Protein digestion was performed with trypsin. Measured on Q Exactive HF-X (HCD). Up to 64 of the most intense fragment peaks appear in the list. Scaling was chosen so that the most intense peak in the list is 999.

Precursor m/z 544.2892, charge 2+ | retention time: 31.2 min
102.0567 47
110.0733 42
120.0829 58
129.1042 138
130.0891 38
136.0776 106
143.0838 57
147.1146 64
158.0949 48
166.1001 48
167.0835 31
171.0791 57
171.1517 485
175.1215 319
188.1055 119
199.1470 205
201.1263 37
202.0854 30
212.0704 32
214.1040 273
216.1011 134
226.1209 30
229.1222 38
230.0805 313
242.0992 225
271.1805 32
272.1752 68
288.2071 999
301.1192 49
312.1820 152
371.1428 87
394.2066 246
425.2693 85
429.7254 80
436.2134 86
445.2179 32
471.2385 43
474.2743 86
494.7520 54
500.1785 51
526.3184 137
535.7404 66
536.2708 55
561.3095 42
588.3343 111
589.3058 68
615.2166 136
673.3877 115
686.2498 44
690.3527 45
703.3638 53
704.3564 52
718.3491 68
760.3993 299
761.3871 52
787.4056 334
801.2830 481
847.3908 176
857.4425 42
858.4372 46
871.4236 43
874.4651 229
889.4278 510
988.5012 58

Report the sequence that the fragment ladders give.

A neutral mass of 1086.564 Da follows from the precursor at m/z 544.2892 with charge 2+.

Reading the y ions from the C-terminus, with water plus a proton (19.018) as the start:
y1 175.1215: +156.1037 = R
y2 312.1820: +137.0605 = H
y3 425.2693: +113.0873 = L/I
y4 588.3343: +163.0650 = Y
y5 703.3638: +115.0295 = D
y? 889.4278: +186.0640 = a gap (could be W, or A + D, or E + G, in either order)
y? 988.5012: +99.0734 = V
Delta mass, final y ion to intact peptide (MH+): 99.07 = V

The steps fix VV{186.0640}DYLHR, where a mass stands for residues that they leave open. L is written for L/I.

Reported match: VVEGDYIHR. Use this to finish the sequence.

EG accounts for the 186.0640 gap (calc. 186.064).
Calculated mass 1086.546 Da; observed 1086.564 Da.

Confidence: almost certain
Matched peaks: 102.0567 -> immonium E, 110.0733 -> immonium H, 136.0776 -> immonium Y, 158.0949 -> y1-NH3, 171.1517 -> a2, 175.1215 -> y1, 199.1470 -> b2, 312.1820 -> y2, 425.2693 -> y3, 436.2134 -> y7-H2O++, 445.2179 -> y7++, 494.7520 -> y8++, 588.3343 -> y4, 703.3638 -> y5, 871.4236 -> y7-H2O, 889.4278 -> y7, 988.5012 -> y8